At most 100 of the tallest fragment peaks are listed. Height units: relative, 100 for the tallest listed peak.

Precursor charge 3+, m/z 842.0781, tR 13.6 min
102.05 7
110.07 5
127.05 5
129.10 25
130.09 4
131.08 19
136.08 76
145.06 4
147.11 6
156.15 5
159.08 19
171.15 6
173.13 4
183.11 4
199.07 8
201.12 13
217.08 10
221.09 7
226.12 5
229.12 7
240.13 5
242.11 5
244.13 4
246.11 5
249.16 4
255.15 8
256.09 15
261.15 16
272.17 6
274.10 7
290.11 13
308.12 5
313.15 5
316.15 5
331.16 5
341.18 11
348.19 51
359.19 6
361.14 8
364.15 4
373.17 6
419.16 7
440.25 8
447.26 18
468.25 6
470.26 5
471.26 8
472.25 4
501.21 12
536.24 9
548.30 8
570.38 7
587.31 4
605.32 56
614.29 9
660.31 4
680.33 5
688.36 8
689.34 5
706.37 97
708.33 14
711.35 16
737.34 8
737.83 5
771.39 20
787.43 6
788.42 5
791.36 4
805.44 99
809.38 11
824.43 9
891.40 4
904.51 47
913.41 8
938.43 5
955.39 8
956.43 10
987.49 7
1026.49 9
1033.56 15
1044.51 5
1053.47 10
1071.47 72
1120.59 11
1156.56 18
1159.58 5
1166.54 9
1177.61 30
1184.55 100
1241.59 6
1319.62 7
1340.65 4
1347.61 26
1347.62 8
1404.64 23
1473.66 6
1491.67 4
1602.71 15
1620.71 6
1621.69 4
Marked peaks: 147.11 is y1+; 261.15 is y2+; 131.08 is y2++; 348.19 is y3+; 447.26 is y4+; 548.30 is y5+; 605.32 is y6+; 706.37 is y7+; 805.44 is y8+; 904.51 is y9+; 1033.56 is y10+; 1120.59 is y11+; 1177.61 is y12+; 1340.65 is y13+; 159.08 is b2+; 246.11 is b3+; 361.14 is b4+; 708.33 is b7+; 809.38 is b8+; 956.43 is b9+; 1071.47 is b10+; 536.24 is b10++; 1184.55 is b11+; 1347.62 is b12+; 1404.64 is b13+; 1491.67 is b14+; 1620.71 is b15+; 129.10 is y1-H2O+; 130.09 is y1-NH3+; 244.13 is y2-NH3+; 331.16 is y3-NH3+; 587.31 is y6-H2O+; 688.36 is y7-H2O+; 689.34 is y7-NH3+; 787.43 is y8-H2O+; 788.42 is y8-NH3+; 791.36 is b8-H2O+; 938.43 is b9-H2O+; 1053.47 is b10-H2O+; 1166.54 is b11-H2O+; 1473.66 is b14-H2O+; 737.34 is b14-H2O++; 1602.71 is b15-H2O+; 680.33 is a7+; 1156.56 is a11+; 1319.62 is a12+; 127.05 is int(GS-H2O); 145.06 is int(GS); 173.13 is int(VT-CO); 183.11 is int(VT-H2O); 199.07 is int(SE-H2O); 201.12 is int(VT); 217.08 is int(SE); 221.09 is int(YG); 229.12 is int(DL); 256.09 is int(ASD-H2O); 274.10 is int(ASD); 290.11 is int(YGS-H2O); 308.12 is int(YGS); 316.15 is int(SEV); 359.19 is int(VTGT); 364.15 is int(TFD); 373.17 is int(GSEV); 501.21 is int(HTFD); 711.35 is int(PIHTFD); 102.05 is imm. E; 110.07 is imm. H; 136.08 is imm. Y
Assignment: SASDPIHTFDLYGSEVVTGTVSNK
Chance of being right: 99%
Precursor mass error: -0.2 ppm
Explained intensity: 83%
Bond coverage: 20 of 23
Order not shown by the fragments: S1-A2, P5-H7

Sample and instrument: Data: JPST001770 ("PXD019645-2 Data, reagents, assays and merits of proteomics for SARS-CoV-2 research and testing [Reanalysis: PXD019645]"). The digestion used trypsin. The spectra were recorded on Orbitrap Fusion Lumos.